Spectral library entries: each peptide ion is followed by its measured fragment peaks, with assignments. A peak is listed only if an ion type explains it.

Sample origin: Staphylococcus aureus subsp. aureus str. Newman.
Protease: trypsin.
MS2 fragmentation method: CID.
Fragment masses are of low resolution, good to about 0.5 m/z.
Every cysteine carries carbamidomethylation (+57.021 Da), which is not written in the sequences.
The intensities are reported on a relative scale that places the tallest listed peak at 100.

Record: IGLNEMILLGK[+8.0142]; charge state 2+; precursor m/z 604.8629
pic 212.13 intensité 25 <y2>,
pic 284.09 intensité 13 <b3>,
pic 325.25 intensité 29 <y3>,
pic 438.33 intensité 53 <y4>,
pic 510.29 intensité 23 <b5-NH3>,
pic 519.70 intensité 54 <y9++>,
pic 551.46 intensité 38 <y5>,
pic 595.60 intensité 65 <precursor-H2O++>,
pic 682.51 intensité 71 <y6>,
pic 754.43 intensité 24 <b7-NH3>,
pic 771.43 intensité 25 <b7>,
pic 811.54 intensité 61 <y7>,
pic 884.45 intensité 39 <b8>,
pic 925.59 intensité 100 <y8>,
pic 980.65 intensité 19 <b9-NH3>,
pic 997.57 intensité 45 <b9>,
pic 1038.63 intensité 30 <y9>,
pic 1095.78 intensité 57 <y10>
Probability correct: 99%

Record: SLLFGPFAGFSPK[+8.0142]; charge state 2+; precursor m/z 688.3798
pic 314.18 intensité 17 <b3>,
pic 339.23 intensité 6 <y3>,
pic 433.31 intensité 7 <a4>,
pic 458.37 intensité 3 <y9++>,
pic 461.28 intensité 10 <b4>,
pic 490.41 intensité 5 <a5>,
pic 500.32 intensité 7 <b5-H2O>,
pic 518.29 intensité 15 <b5>,
pic 531.85 intensité 16 <y10++>,
pic 543.34 intensité 9 <y5>,
pic 588.37 intensité 68 <y11++>,
pic 614.33 intensité 4 <y6>,
pic 679.49 intensité 7 <precursor-H2O++>,
pic 833.61 intensité 6 <b8>,
pic 858.56 intensité 53 <y8>,
pic 915.60 intensité 100 <y9>,
pic 1037.59 intensité 9 <b10>,
pic 1062.65 intensité 64 <y10>,
pic 1124.63 intensité 6 <b11>,
pic 1175.64 intensité 12 <y11>
Probability correct: 99%

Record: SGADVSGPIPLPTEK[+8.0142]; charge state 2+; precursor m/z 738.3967
pic 313.23 intensité 4 <b4-H2O>,
pic 331.16 intensité 8 <b4>,
pic 385.21 intensité 5 <y3>,
pic 402.24 intensité 9 <a5>,
pic 412.31 intensité 6 <b5-H2O>,
pic 430.33 intensité 16 <b5>,
pic 464.41 intensité 6 <y4-H2O>,
pic 482.32 intensité 64 <y4>,
pic 489.30 intensité 3 <a6>,
pic 499.35 intensité 6 <b6-H2O>,
pic 517.33 intensité 12 <b6>,
pic 556.34 intensité 8 <b7-H2O>,
pic 574.32 intensité 11 <b7>,
pic 630.93 intensité 3 <y12++>,
pic 666.46 intensité 4 <y13++>,
pic 692.50 intensité 100 <y6>,
pic 693.46 intensité 3 <y6 iso1>,
pic 729.50 intensité 5 <precursor-H2O++>,
pic 756.57 intensité 4 <a9>,
pic 766.40 intensité 18 <b9-H2O>,
pic 784.45 intensité 38 <b9>,
pic 902.70 intensité 44 <y8>,
pic 959.69 intensité 60 <y9>,
pic 976.59 intensité 10 <b11-H2O>,
pic 994.63 intensité 73 <b11>,
pic 995.76 intensité 6 <b11 iso1>,
pic 1028.76 intensité 3 <y10-H2O>,
pic 1046.70 intensité 93 <y10>,
pic 1047.66 intensité 5 <y10 iso1>,
pic 1145.75 intensité 8 <y11>,
pic 1321.73 intensité 5 <b14>
Probability correct: 99%